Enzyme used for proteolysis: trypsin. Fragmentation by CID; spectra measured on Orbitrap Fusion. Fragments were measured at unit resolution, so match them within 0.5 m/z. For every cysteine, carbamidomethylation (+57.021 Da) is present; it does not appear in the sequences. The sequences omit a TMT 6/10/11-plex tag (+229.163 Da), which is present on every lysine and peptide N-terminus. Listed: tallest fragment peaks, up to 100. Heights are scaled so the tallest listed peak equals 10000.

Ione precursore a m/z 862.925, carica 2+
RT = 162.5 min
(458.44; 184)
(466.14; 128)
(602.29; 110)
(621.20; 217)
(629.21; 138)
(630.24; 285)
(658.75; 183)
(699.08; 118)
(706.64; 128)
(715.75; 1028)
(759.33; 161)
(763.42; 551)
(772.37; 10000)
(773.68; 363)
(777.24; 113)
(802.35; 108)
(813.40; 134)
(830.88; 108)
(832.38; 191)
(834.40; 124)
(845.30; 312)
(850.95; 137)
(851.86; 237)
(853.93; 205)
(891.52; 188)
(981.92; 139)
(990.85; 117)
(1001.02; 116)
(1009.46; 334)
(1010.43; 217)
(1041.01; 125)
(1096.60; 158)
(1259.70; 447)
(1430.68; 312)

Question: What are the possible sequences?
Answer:
1. DLGSIFM(ox)SYGNIY 99%

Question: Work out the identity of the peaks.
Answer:
b(5): 715.75
b(7): 1009.46
b(8): 1096.60
b(9): 1259.70
b(11): 1430.68
y(7)-H2O: 845.30
prec-H2O(2+): 853.93